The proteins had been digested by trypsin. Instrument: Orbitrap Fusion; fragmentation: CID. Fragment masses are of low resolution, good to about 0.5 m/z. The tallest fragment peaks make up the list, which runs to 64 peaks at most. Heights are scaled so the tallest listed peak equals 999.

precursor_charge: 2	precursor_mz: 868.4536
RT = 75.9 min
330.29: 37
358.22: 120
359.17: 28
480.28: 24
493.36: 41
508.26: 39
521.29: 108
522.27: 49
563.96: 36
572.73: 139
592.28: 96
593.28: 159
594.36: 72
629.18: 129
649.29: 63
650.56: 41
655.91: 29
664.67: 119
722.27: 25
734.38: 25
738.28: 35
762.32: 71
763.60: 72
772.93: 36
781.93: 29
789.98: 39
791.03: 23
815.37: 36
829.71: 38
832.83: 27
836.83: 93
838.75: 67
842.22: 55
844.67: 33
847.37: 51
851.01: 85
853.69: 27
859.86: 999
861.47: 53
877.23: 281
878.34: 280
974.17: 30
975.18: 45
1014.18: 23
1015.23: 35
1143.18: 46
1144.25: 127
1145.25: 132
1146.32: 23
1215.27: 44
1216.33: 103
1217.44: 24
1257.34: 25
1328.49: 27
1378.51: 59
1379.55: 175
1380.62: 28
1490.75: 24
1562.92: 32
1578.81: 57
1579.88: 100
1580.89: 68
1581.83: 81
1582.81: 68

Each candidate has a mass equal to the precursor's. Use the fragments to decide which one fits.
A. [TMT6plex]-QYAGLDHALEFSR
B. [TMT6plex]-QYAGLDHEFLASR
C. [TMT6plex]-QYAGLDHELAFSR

C - [TMT6plex]-QYAGLDHELAFSR. Matched ions (b and y): 17 for A, 18 for B and 21 for C.

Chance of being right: 0.99
Marked peaks: 480.28 is y4+; 593.28 is y5+; 722.27 is y6+; 1144.25 is y10+; 572.73 is y10++; 1378.51 is y12+; 358.22 is b1+; 521.29 is b2+; 592.28 is b3+; 649.29 is b4+; 762.32 is b5+; 877.23 is b6+; 629.18 is b9++; 664.67 is b10++; 330.29 is a1+; 493.36 is a2+; 734.38 is a5+; 859.86 is parent-H2O++; 359.17 is b1+ M+1; 522.27 is b2+ M+1; 594.36 is y5+ M+1